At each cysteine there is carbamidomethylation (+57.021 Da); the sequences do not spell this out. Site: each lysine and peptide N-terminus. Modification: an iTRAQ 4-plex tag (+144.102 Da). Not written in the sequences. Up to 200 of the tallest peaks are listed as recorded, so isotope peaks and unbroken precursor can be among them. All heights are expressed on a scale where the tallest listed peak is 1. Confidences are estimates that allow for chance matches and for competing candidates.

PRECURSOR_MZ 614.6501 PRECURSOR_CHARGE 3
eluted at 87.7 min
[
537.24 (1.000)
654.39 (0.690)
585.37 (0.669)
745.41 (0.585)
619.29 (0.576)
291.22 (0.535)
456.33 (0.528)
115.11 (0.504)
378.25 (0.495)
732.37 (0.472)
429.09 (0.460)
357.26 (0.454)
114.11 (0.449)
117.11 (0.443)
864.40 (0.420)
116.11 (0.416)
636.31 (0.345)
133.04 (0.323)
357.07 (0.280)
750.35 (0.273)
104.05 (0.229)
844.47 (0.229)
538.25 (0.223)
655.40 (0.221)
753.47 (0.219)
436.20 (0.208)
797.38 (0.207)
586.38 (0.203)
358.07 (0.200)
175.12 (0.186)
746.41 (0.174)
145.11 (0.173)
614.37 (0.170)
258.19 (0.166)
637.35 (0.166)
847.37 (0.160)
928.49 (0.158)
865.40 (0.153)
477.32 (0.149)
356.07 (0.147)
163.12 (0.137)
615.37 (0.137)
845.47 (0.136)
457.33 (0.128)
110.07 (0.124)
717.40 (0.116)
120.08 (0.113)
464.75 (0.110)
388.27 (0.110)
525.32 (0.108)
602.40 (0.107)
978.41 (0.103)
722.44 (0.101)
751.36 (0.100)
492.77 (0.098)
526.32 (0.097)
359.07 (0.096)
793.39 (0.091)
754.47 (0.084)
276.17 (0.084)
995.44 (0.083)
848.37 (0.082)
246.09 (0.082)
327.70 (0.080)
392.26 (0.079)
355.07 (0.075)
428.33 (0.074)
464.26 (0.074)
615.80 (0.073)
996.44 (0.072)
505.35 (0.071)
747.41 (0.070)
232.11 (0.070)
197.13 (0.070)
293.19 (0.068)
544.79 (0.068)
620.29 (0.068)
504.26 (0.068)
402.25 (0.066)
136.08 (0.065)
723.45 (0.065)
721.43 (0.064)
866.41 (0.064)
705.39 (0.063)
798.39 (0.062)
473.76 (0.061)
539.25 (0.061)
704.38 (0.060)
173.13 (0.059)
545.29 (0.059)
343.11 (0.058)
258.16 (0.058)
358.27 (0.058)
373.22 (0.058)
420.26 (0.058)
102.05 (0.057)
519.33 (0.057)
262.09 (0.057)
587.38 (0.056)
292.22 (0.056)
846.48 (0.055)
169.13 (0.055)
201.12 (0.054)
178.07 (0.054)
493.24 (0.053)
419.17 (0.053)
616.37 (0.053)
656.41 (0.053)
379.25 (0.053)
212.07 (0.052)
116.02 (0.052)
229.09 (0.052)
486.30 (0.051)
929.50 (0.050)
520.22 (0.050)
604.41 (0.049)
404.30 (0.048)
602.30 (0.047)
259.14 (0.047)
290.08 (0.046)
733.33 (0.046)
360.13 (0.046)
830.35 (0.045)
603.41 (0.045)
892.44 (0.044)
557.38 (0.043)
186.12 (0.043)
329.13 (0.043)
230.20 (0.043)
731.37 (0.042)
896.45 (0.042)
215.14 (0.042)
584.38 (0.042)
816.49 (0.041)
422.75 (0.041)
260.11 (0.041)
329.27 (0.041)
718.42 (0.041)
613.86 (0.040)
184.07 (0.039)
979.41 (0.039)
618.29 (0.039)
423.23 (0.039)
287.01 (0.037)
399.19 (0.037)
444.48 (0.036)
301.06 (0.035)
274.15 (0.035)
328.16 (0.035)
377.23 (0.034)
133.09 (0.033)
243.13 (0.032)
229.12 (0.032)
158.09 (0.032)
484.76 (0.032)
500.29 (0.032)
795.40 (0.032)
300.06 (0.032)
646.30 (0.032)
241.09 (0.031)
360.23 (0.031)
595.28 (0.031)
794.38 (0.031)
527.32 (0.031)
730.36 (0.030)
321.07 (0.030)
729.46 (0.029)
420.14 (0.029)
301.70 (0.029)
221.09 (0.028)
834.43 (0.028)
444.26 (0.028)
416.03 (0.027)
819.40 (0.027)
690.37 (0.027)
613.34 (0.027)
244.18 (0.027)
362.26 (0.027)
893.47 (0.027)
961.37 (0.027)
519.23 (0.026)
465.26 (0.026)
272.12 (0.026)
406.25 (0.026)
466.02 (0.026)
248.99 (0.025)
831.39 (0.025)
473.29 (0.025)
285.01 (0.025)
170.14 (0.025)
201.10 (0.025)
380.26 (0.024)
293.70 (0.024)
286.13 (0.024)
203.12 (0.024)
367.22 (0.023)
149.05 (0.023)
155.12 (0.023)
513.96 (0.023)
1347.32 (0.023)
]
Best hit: EVMDLITVCCVSK
Chance of being right: 0.99
Mods: only the fixed ones | Explained intensity: 26% | Backbone bonds with an ion: 11 of 12 | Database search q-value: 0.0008 | Protein's organism: Homo sapiens
Fragment annotation: 102.05: imm E, 104.05: imm M, 114.11: reporter ion, 115.11: reporter ion, 116.11: reporter ion, 117.11: reporter ion, 133.04: imm C(cam), 274.15: b1, 291.22: y1, 292.22: y1+i, 360.23: y2-H2O, 373.22: b2, 378.25: y2, 379.25: y2+i, 399.19: y5(2+), 420.14: internal VCC, 477.32: y3, 504.26: b3, 619.29: b4, 620.29: b4+i, 637.35: y4, 704.38: a5, 732.37: b5, 797.38: y5, 896.45: y6, 928.49: b7-H2O, 929.50: b7-H2O+i
Probable second peptide in the scan: LVVECVMNNVTCTR (3+), giving 175.12: y1, 276.17: y2, 357.26: b2, 436.20: y3, 456.33: b3, 537.24: y4, 585.37: b4, 636.31: y5, 745.41: b5, 750.35: y6, 844.47: b6, 864.40: y7, 995.44: y8

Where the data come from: Sampled organism(s): Homo sapiens. Conditions of this sample: strain: HCT116; material: cells; health: colorectal cancer; itraq mix: metastatic clone (116, 117) vs non-metastatic parent clone (114, 115). Protease for the digest: trypsin. Acquisition was done on LTQ Orbitrap Velos.